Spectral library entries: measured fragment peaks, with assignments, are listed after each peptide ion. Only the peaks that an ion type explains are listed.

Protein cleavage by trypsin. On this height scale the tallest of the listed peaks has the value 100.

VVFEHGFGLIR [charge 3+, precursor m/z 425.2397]
102.055 3 Imm-E
110.071 100 Imm-H
112.087 2 Imm-R-NH3
120.081 49 Imm-F
158.092 2 y1-NH3
171.149 77 a2
175.119 27 y1
195.088 12 int(HG)
199.144 13 b2
219.150 12 int(VF-CO)
247.144 7 int(VF)
249.098 10 int(EH-H2O)
249.123 12 int(FE-CO)
262.120 3 int(GFG)
267.109 9 int(EH)
271.177 6 y2-NH3
277.119 2 int(FE)
288.204 3 y2
396.166 7 int(FEH-H2O)
400.229 5 y7²⁺
414.175 10 int(FEH)
458.308 18 y4
538.286 3 y9²⁺
605.378 19 y5
645.368 2 y6-NH3
662.398 87 y6
799.457 25 y7
928.494 9 y8
Certainty: 99%